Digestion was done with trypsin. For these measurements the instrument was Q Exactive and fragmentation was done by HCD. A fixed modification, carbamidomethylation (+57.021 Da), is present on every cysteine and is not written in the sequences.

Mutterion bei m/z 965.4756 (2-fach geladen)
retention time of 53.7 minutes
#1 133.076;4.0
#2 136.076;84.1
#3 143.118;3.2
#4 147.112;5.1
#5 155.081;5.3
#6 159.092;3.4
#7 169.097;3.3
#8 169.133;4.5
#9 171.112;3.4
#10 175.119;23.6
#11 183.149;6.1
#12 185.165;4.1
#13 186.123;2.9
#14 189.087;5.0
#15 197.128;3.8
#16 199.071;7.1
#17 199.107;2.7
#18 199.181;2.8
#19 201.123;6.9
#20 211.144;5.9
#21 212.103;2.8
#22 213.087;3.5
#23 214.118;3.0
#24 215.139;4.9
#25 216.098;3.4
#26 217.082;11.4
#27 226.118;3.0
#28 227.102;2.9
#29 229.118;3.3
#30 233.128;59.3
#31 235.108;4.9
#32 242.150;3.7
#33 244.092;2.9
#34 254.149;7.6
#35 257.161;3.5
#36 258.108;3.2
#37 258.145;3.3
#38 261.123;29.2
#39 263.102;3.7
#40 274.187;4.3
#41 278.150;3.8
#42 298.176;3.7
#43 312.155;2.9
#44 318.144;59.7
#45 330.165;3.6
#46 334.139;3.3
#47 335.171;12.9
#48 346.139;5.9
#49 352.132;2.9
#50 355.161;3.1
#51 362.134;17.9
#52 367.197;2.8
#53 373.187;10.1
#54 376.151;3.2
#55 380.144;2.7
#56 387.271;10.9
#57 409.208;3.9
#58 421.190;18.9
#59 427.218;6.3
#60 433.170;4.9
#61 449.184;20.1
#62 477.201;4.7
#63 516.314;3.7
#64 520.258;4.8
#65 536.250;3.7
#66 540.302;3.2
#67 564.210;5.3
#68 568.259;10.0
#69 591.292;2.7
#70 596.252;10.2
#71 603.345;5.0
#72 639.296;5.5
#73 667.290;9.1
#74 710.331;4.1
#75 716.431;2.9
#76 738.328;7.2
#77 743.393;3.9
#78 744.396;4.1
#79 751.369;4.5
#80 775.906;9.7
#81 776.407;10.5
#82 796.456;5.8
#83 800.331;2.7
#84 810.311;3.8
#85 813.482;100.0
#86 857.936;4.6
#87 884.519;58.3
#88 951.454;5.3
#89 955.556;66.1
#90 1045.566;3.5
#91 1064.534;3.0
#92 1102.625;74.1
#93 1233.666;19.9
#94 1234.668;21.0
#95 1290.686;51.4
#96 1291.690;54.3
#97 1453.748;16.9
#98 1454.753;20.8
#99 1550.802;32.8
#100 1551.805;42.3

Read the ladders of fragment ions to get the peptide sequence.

The uncharged mass of the precursor at m/z 965.4756 (2+) is 1928.937 Da.

y ladder, starting at 19.018 for water plus a proton, read from the C-terminus:
y1 175.119: +156.101 = R
y2 274.187: +99.068 = V
y3 387.271: +113.084 = L/I
y4 516.314: +129.043 = E
y5 603.345: +87.031 = S
y6 716.431: +113.086 = L/I
y7 813.482: +97.051 = P
y8 884.519: +71.037 = A
y9 955.556: +71.037 = A
y10 1102.625: +147.069 = F
y11 1233.666: +131.041 = M
y12 1290.686: +57.020 = G
y13 1453.748: +163.062 = Y
y14 1550.802: +97.054 = P
Delta (MH+ - last y): 379.14 = a gap of unknown composition

The b series goes from the N-terminus, and its starting value is a proton (1.007):
b2 217.082: +216.075 = a gap consistent with D + T, or E + S
b3 380.144: +163.062 = Y
b4 477.201: +97.057 = P

Reading, N- to C-terminus: [216.075 Da]YPYGMFAAPLSELVR (unresolved stretches are given as masses). I and L are not distinguished.

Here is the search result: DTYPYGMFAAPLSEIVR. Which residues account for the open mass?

DT accounts for the 216.075 gap (calc. 216.075).
Total: 1928.934 Da calculated, 1928.937 Da from the precursor.

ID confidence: firm, 99%
Marked peaks: immonium Y (136.076), internal-AP (169.097), y1 (175.119), internal-PL-CO (183.149), a2 (189.087), b2-H2O (199.071), internal-LS (201.123), internal-PL (211.144), b2 (217.082), internal-YP-CO (233.128), y2-NH3 (257.161), internal-YP (261.123), y2 (274.187), internal-PLS (298.176), internal-LSE-H2O (312.155), internal-PYG (318.144), internal-LSE (330.165), internal-YGM (352.132), b3-H2O (362.134), b3 (380.144), y3 (387.271), internal-MFAA (421.190), internal-PLSE (427.218), internal-PYGM (449.184), b4 (477.201), y4 (516.314), internal-PLSEI (540.302), internal-PYGMF (596.252), y5 (603.345), internal-PYGMFA (667.290), y6 (716.431), y14++ (775.906), y14++ iso1 (776.407), y7-NH3 (796.456), b7-H2O (810.311), y7 (813.482), y8 (884.519), y9 (955.556), y10 (1102.625), y11 (1233.666), y11 iso1 (1234.668), y12 (1290.686), y12 iso1 (1291.690), y13 (1453.748), y13 iso1 (1454.753), y14 (1550.802), y14 iso1 (1551.805)